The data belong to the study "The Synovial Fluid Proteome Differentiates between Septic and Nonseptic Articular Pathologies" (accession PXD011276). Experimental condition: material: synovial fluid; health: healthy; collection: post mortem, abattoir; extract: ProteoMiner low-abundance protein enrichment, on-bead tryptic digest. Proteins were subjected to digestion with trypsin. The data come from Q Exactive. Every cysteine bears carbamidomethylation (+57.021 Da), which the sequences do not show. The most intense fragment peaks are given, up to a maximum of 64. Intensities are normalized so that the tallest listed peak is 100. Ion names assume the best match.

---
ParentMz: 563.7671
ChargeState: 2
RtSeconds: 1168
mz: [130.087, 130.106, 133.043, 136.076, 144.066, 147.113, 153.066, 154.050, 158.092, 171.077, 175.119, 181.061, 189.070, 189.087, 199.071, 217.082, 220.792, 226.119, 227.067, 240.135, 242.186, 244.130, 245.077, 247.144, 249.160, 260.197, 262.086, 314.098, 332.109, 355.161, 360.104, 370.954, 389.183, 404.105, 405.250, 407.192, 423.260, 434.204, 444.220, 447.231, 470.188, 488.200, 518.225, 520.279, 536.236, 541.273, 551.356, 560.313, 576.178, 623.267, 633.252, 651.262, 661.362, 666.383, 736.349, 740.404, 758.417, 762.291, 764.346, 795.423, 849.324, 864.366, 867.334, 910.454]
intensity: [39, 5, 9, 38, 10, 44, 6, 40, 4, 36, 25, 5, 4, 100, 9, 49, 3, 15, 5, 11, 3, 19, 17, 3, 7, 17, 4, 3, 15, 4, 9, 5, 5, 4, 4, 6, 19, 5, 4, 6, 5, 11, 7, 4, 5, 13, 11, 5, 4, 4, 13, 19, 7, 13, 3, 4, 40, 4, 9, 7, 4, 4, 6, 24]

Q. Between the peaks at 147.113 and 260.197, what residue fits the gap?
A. The gap comes to 113.084. The residue that fits is leucine or isoleucine (L/I), residue mass 113.084.

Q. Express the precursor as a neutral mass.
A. A neutral mass of 1125.520 Da follows from (m/z − 1.00728) × 2.

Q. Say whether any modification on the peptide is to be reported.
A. Modifications to report: none.

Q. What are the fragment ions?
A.
- 147.113: y1 +K
- 260.197: y2 +L
- 423.260: y3 +Y
- 551.356: y4 +K
- 666.383: y5 +D
- 795.423: y6 +E
- 910.454: y7 +D
- 217.082: b2 +SE
- 332.109: b3 +D
- 576.178: b5 +ED
- 867.334: b7 +KY
- 130.087: y1-17
- 242.186: y2-18
- 405.250: y3-18
- 199.071: b2-18
- 314.098: b3-18
- 849.324: b7-18
- 189.087: a2
- 227.067: int(ED-18)
- 244.130: int(DK)
- 245.077: int(ED)
- 360.104: int(DED)
- 407.192: int(DKY)
- 488.200: int(DEDK)
- 520.279: int(DKYL)
- 536.236: int(EDKY)
- 136.076: immonium Y

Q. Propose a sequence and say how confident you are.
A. SEDEDKYLK
Probability correct: 99%
Alternatives: none

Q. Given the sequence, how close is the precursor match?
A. Taking 563.7668 as the calculated m/z, the error equals +0.6 ppm.

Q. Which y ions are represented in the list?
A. y1, y2, y3, y4, y5, y6 and y7.

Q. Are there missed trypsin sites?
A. 1 altogether: after K6.